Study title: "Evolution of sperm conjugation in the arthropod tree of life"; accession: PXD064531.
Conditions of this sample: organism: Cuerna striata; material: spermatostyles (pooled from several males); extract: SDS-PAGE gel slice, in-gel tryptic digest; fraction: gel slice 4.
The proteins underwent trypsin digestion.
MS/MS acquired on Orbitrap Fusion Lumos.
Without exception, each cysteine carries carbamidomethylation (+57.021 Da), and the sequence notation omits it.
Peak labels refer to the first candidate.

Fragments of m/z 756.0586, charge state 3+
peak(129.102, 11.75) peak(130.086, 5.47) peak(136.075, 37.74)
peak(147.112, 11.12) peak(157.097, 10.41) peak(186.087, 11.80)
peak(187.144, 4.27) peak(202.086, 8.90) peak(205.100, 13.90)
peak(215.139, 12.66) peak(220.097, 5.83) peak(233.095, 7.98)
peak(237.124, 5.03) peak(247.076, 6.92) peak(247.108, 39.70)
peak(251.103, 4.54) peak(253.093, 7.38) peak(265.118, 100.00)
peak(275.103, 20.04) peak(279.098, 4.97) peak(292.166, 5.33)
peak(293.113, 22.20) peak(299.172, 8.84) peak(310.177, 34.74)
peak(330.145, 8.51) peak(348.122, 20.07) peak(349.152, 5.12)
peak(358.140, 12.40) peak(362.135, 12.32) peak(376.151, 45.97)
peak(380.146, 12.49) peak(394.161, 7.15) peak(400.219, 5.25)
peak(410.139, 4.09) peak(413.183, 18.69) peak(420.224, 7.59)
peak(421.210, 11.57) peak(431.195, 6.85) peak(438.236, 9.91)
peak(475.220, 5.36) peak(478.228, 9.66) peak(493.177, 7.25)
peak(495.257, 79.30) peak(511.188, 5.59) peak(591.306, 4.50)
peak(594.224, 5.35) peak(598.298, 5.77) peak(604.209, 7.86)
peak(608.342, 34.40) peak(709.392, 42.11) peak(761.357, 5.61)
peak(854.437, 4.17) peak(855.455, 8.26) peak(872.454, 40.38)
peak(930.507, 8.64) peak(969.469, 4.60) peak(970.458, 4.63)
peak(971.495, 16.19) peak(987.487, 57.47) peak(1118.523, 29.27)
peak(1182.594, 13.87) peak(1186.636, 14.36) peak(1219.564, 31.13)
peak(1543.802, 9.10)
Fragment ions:
m/z 147.112: y1 +K
m/z 598.298: y5
m/z 761.357: y6 +Y
m/z 971.495: y8 +PL
m/z 930.507: b9
m/z 1182.594: b11 +HD
m/z 129.102: y1-H2O
m/z 130.086: y1-NH3
m/z 591.306: y10-H2O(2+)
m/z 136.075: Imm-Y
Leading candidate: KGNSVISPFHDIPLYHDQAK - 0.90
Modified residues: none
Protein match: Inorganic pyrophosphatase (g.23626, A0A1B6EPR7)
Apparently also in the isolation window: EYTMDYTIGQYK [z=2] - b2 293.113, y2 310.177, b3 394.161, y3 438.236, y4 495.257, y5 608.342, y6 709.392, y7 872.454, y9 1118.523, y10 1219.564